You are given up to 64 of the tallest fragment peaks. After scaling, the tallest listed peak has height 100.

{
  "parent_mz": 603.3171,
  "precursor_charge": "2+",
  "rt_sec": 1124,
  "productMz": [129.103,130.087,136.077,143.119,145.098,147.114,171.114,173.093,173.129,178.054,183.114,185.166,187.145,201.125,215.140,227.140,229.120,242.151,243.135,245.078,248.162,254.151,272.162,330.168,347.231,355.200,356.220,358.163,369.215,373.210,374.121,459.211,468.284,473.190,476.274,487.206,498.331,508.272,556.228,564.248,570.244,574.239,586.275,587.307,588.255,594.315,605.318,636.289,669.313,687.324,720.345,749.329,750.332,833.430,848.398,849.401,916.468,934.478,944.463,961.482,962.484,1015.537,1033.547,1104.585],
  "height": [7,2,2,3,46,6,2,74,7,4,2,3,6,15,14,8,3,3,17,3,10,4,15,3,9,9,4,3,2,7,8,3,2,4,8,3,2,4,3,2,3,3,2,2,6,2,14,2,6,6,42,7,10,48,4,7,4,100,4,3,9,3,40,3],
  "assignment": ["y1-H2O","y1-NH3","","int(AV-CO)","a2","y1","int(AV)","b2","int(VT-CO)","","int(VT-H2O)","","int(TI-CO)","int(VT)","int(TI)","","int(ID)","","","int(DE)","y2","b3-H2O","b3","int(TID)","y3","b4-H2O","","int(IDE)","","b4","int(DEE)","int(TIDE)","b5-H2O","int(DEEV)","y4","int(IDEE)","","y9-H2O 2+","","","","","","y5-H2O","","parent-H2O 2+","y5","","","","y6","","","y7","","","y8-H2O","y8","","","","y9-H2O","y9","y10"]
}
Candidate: TAVTIDEEVTK
How sure: secure
Chemical formula: C51H88N12O21; Precursor error: +0.8 ppm; Intensity explained: 82%; Bonds covered: 10 of 10; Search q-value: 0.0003

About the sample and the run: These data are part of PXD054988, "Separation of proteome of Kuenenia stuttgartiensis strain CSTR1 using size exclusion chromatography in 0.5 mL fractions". The biological source of the sample is Candidatus Kuenenia stuttgartensis. Sample details: run type: fraction series; strain: CSTR1; material: cell extract; extract: size exclusion fraction F3 (0.5 mL); fraction: F3. Protein digestion was performed with trypsin. Fragment spectra were generated by HCD and measured on Orbitrap Fusion.